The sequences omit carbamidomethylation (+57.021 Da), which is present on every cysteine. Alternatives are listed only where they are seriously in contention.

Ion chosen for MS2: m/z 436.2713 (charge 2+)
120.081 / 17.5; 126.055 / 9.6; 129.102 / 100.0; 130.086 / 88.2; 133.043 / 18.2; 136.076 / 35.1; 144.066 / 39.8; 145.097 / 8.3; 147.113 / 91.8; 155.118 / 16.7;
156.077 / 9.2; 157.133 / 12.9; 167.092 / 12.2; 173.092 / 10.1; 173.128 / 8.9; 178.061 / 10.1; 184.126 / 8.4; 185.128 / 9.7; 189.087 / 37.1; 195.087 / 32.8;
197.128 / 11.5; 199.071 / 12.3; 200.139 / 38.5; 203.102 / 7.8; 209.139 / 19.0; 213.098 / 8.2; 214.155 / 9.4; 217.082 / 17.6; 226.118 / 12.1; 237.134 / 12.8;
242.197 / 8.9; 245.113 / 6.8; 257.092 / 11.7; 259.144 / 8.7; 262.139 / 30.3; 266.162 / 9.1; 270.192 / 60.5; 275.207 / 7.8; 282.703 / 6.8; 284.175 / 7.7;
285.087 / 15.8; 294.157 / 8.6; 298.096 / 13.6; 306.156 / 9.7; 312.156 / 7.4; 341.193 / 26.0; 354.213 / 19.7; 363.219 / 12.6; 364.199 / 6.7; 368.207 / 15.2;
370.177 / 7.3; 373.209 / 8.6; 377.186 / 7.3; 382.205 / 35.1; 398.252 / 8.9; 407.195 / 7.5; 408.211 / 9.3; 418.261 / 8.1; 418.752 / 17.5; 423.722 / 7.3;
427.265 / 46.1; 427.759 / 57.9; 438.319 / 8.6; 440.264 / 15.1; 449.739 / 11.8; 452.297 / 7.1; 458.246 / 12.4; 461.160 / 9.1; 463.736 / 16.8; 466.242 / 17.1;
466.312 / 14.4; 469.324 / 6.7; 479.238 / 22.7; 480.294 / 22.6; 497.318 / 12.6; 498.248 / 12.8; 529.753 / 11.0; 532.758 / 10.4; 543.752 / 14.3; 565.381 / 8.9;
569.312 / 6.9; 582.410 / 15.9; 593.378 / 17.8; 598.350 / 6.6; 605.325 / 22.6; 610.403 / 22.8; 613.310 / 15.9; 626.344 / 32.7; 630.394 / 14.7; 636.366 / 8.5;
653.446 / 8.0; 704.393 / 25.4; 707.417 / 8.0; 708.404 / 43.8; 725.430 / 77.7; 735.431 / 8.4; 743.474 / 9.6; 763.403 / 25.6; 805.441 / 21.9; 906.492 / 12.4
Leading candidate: QLRVLDK, probability 95%
Precursor error: -0.7 ppm
Explained intensity: 39%
Bonds covered: 6 of 6
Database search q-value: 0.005
Order not fixed by the main ion series: none
Peaks accounted for: 129.102: y1-H2O, 130.086: y1-NH3, 147.113: y1, 214.155: a2, 245.113: y2-NH3, 262.139: y2, 354.213: b6-H2O++, 363.219: b6++, 398.252: b3, 427.265: parent-H2O++, 427.759: parent-NH3++, 469.324: a4, 480.294: b4-NH3, 497.318: b4, 582.410: a5, 593.378: b5-NH3, 610.403: b5, 630.394: y5, 707.417: b6-H2O, 708.404: b6-NH3, 725.430: b6, 743.474: y6

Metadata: Digestion: trypsin. The measurements used Orbitrap Exploris 480 as the mass spectrometer and HCD for fragmentation.